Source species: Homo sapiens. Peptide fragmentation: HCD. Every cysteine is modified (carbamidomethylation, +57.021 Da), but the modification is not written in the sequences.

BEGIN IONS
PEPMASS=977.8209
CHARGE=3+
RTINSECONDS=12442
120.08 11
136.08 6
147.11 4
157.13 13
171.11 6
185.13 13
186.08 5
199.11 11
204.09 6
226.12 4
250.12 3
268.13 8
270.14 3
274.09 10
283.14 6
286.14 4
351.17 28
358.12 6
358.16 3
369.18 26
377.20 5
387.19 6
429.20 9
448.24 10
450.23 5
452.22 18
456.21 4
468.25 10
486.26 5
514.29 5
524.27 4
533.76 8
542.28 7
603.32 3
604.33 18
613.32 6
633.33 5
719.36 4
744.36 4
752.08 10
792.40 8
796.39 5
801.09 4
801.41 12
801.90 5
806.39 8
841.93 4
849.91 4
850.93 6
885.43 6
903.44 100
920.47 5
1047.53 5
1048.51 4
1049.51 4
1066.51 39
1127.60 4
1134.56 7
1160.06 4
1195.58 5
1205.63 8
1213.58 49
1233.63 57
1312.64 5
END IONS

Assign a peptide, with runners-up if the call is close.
{"ALEDLAMFRSVPTSTVFYPSDGVATEK": "confident"}

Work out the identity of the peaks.
120.08 (imm. F) | 136.08 (imm. Y) | 147.11 (y1) | 157.13 (a2) | 171.11 (internal VA) | 185.13 (b2) | 199.11 (internal PT) | 268.13 (internal PTS-H2O) | 286.14 (internal PTS) | 358.16 (internal LED) | 377.20 (y3) | 387.19 (internal PTST) | 429.20 (b4) | 448.24 (y4) | 452.22 (y9^2+) | 456.21 (internal PSDGV) | 486.26 (internal PTSTV) | 514.29 (a5) | 524.27 (b9^2+) | 533.76 (y10^2+) | 542.28 (b5) | 604.33 (y6) | 613.32 (b6) | 633.33 (internal PTSTVF) | 719.36 (y7) | 744.36 (b7) | 801.41 (b15-H2O^2+) | 801.90 (b15-NH3^2+) | 806.39 (y8) | 849.91 (y16^2+) | 850.93 (b16-H2O^2+) | 885.43 (y9-H2O) | 903.44 (y9) | 1047.53 (b9) | 1066.51 (y10) | 1134.56 (b10) | 1205.63 (a11) | 1213.58 (y11) | 1233.63 (b11) | 1312.64 (y12)

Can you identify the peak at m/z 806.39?
For m/z 806.39, the assignment is y8: the last 8 residues (SDGVATEK), charge 1+.